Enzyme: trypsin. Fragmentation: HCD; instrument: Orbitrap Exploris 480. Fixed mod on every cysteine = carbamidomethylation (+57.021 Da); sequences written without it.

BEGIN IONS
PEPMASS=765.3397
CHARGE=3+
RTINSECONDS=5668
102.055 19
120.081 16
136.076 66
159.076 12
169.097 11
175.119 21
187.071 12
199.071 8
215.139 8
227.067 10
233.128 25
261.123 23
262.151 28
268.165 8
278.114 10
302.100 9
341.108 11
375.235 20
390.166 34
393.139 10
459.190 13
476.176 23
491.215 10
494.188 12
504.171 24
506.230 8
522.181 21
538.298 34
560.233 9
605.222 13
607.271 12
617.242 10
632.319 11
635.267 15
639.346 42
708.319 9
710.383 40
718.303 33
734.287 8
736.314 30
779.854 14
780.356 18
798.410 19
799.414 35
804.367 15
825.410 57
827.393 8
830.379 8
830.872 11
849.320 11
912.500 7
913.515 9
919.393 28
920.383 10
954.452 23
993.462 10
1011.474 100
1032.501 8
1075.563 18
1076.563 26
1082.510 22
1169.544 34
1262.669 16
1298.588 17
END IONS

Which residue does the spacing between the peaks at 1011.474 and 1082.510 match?
Gap: 71.036 | Match: alanine (A) | Residue mass: 71.037

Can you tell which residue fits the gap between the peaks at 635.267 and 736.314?
The separation is 101.047, consistent with threonine (T) at residue mass 101.048.

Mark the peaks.
102.055 = a(1), 136.076 = imm Y, 159.076 = internal SA, 175.119 = y(1), 187.071 = internal GE, 215.139 = internal IT, 227.067 = b(2)-H2O, 233.128 = internal PY-CO, 261.123 = internal PY, 262.151 = y(2), 278.114 = internal GGY, 302.100 = b(3), 341.108 = b(4)-H2O, 375.235 = y(3), 390.166 = internal PYE, 393.139 = internal DGGY, 491.215 = internal TPYE, 494.188 = a(5), 504.171 = b(5)-H2O, 522.181 = b(5), 538.298 = y(4), 607.271 = a(6), 635.267 = b(6), 639.346 = y(5), 708.319 = a(7), 710.383 = y(6), 718.303 = b(7)-H2O, 736.314 = b(7), 779.854 = y(14) 2+, 780.356 = y(14) 2+ M+1, 825.410 = y(7), 830.379 = y(15) 2+, 954.452 = y(8), 993.462 = y(9)-H2O, 1011.474 = y(9), 1082.510 = y(10), 1169.544 = y(11), 1298.588 = y(12)

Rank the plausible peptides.
EDGGYITPYESAGEDATYISR [almost certain, 99%]

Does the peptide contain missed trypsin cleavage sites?
No.

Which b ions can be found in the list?
b3, b5, b6 and b7.